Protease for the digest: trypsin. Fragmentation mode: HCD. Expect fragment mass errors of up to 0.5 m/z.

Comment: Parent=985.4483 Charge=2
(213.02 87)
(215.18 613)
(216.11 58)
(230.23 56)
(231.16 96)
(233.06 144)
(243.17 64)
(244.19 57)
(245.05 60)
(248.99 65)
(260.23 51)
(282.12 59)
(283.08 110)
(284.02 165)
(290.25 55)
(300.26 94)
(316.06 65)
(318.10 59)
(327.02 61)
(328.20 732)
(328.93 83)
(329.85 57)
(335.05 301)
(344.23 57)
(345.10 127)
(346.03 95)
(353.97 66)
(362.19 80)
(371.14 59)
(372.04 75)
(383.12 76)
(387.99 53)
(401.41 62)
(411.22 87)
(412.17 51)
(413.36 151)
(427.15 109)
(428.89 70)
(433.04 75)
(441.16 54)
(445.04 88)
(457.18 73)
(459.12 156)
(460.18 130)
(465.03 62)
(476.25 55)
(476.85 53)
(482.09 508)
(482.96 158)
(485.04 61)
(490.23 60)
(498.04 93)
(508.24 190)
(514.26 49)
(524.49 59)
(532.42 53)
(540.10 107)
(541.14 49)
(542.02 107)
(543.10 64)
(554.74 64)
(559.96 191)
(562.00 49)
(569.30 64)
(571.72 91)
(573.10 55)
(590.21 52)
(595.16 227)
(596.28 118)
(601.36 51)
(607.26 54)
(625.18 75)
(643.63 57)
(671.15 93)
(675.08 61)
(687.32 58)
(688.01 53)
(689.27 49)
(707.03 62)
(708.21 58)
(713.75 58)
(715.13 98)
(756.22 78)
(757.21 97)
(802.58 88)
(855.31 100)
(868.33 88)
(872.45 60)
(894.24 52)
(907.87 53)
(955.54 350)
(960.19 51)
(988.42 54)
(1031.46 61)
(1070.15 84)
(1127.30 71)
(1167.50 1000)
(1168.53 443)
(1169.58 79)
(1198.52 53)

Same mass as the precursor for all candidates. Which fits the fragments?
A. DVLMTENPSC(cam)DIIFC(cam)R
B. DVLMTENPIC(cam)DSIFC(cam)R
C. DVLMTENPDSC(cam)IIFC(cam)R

Selected: C, DVLMTENPDSC(cam)IIFC(cam)R. Matches among the b and y ions: 12 for A, 11 for B and 14 for C.

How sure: confident
Ions assigned: 215.18 = b2, 300.26 = a3, 318.10 = y2-NH3, 328.20 = b3, 335.05 = y2, 441.16 = b4-H2O, 459.12 = b4, 482.09 = y3, 482.96 = y3 isotope, 542.02 = b5-H2O, 559.96 = b5, 595.16 = y4, 596.28 = y4 isotope, 671.15 = b6-H2O, 689.27 = b6, 868.33 = y6, 955.54 = y7, 1070.15 = y8, 1167.50 = y9, 1168.53 = y9 isotope